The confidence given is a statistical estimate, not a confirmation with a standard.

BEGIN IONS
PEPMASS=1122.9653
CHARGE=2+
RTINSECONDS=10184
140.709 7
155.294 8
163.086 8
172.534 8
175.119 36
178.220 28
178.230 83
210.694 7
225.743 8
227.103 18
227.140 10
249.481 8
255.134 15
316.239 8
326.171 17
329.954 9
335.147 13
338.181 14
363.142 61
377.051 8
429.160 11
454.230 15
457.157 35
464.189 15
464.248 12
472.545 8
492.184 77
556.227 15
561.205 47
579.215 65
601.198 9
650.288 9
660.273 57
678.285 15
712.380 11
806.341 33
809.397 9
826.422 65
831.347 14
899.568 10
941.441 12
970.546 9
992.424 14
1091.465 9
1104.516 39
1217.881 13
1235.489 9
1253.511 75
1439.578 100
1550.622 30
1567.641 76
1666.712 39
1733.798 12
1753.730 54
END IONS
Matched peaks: 175.12 y_1 | 335.15 a_3 | 338.18 y_2 | 363.14 b_3 | 464.19 a_4 | 492.18 b_4 | 561.21 b_5-H2O | 579.22 b_5 | 650.29 a_6 | 660.27 b_6-H2O | 678.29 b_6 | 712.38 y_5 | 806.34 b_7 | 809.40 y_6-NH3 | 826.42 y_6 | 941.44 y_7 | 992.42 b_8 | 1104.52 y_8 | 1235.49 y_9-H2O | 1253.51 y_9 | 1439.58 y_10 | 1550.62 y_11-NH3 | 1567.64 y_11 | 1666.71 y_12 | 1753.73 y_13
Rank 1: (-17.03)-QNHESVQWC(+45.99)YDNFINYR
Conf.: high
Monoisotopic mass: 2243.9153 Da | Mass error: +0.3 ppm | Intensity explained: 70% | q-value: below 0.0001 | Protein match: ATP-dependent RNA helicase DHX15 (Dhx15, O35286) | Position in protein: 636-652 | Organism: Mus musculus

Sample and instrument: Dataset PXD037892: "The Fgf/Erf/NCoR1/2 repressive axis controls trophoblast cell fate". Sample: Mus musculus. Sample details: strain: TSGFP trophoblast stem cell line; material: trophoblast stem cells; genotype: Tbl1x-3xFlag overexpression; treatment: PD0325901; dose: 3 µM; extract: anti-FLAG co-immunoprecipitation of nuclear extract, on-bead digest; method: Orbitrap Fusion Lumos. Enzyme used for proteolysis: trypsin. Method used for fragmentation: HCD.